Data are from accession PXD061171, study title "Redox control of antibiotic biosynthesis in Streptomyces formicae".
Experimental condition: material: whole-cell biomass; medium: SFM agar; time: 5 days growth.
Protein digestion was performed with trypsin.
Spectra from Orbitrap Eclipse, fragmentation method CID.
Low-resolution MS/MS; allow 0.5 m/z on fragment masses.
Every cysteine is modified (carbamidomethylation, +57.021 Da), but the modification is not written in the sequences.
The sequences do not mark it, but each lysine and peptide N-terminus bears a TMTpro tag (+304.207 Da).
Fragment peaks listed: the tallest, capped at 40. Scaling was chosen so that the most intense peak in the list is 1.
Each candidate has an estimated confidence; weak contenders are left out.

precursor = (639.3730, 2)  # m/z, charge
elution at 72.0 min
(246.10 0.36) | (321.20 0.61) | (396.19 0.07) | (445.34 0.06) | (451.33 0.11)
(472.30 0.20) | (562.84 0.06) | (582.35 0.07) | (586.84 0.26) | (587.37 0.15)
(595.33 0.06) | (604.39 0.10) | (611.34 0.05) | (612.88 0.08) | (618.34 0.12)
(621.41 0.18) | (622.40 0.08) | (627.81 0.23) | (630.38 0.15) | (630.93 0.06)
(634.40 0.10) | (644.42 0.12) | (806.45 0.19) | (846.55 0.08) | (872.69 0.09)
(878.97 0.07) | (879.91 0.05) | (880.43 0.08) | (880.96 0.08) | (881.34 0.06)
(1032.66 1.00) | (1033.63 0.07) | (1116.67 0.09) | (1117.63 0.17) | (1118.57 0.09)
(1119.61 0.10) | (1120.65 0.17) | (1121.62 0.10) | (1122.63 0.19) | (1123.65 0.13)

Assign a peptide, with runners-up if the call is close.
* DLTGDLLAR (85%)
* TGDLDILAR (10%)
More than one sequence is compatible with the scan.

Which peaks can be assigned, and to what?
| m/z | ion |
|---|---|
| 246.10 | y2 |
| 472.30 | y4 |
| 587.37 | y5 |
| 644.42 | y6 |
| 634.40 | b3 |
| 806.45 | b5 |
| 1032.66 | b7 |
| 630.38 | p-H2O^2+ |
| 1033.63 | b7 iso1 |

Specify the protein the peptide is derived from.
Transcriptional regulator, TetR family (KY5_7343, A0A291QKY8), residues 57 to 65.

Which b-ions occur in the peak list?
b3, b5 and b7.

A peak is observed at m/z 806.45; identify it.
At m/z 806.45: b5, corresponding to the first 5 residues (DLTGD), charge 1+.

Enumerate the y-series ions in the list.
y2, y4, y5 and y6.